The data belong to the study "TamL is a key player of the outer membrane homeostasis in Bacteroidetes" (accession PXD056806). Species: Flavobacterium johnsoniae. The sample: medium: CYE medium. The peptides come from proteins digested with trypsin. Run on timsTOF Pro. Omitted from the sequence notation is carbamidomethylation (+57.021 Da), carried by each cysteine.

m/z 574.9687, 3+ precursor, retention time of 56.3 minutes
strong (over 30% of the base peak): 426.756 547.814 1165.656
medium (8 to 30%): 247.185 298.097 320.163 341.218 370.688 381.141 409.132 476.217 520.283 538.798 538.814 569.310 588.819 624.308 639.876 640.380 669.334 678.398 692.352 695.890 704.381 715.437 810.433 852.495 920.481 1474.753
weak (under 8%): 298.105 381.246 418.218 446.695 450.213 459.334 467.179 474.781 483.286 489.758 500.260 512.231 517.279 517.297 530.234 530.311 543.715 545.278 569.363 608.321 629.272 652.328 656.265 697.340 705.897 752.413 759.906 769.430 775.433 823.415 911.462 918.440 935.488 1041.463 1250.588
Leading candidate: EGEELAELHEQIVVK (good)
Modified residues: none; Monoisotopic mass: 1721.8836 Da; Precursor error: +0.4 ppm; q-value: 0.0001; From protein: Probable transaldolase (tal, A0A1M5ICD8); Position in protein: 73-87; Residues the ladder does not order: E1-E4, E10-K15
Matched peaks: 298.105 b3-H2O+, 341.218 internal-QIV, 426.756 y7++, 474.781 y8-NH3++, 483.286 y8++, 538.814 y9-H2O++, 547.814 y9++, 569.363 y5-NH3+, 629.272 b6+, 639.876 y11++, 695.890 y12-NH3++, 715.437 y6+, 759.906 y13-H2O++, 852.495 y7+, 1165.656 y10+